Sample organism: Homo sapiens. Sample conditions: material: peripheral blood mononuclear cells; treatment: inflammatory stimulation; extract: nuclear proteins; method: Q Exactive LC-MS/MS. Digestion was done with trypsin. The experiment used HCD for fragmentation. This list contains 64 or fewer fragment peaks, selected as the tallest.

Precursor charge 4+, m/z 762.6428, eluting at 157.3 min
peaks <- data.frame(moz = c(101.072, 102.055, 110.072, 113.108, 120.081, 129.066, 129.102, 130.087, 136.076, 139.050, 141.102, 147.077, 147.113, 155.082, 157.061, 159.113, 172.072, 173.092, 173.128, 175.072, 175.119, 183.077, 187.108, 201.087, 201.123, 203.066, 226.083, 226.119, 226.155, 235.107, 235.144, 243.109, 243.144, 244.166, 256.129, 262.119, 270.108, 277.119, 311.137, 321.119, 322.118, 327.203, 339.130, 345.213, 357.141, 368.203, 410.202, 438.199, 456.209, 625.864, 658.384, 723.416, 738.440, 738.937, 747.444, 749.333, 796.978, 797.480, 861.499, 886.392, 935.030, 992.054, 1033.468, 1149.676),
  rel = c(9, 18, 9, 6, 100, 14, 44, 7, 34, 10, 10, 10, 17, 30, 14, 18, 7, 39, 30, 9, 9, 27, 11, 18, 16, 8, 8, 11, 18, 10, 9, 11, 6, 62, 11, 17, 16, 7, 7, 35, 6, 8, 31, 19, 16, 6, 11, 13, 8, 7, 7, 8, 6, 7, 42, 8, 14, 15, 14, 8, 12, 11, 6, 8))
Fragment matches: immonium Q = 101.072, a1 = 102.055, immonium F = 120.081, y1-H2O = 129.102, y1-NH3 = 130.087, int. SS-CO = 147.077, y1 = 147.113, int. SS-H2O = 157.061, int. SV-CO = 159.113, a2 = 173.092, int. SS = 175.072, b2-H2O = 183.077, int. SV = 187.108, b2 = 201.087, int. SD = 203.066, y2-H2O = 226.155, int. NQ = 243.109, int. NK = 243.144, y2 = 244.166, int. FN = 262.119, b3-H2O = 270.108, int. FE = 277.119, y3-H2O = 327.203, y3 = 345.213, b4-H2O = 357.141, int. PNR = 368.203, b5-H2O = 456.209, y6 = 658.384, int. PNRIIE = 723.416, y13-H2O++ = 738.440, y13-NH3++ = 738.937, y13++ = 747.444, y14++ = 796.978, y14++ iso1 = 797.480, y15++ = 861.499, y16++ = 935.030, y17++ = 992.054
Best hit: EASSVSDFNQNFEVPNRIIEIANKTPK
Assignment confidence: fairly high, 90%
PTMs: none
Theoretical neutral mass: 3046.5360 Da
Backbone bonds with an ion: 10 of 26
From protein: Myeloid cell nuclear differentiation antigen (MNDA, P41218)
Taxon: Homo sapiens
Observed mass: 3046.542 Da
Order not fixed by the main ion series: E1-A2, S3-Q10, P15-I21, A22-K24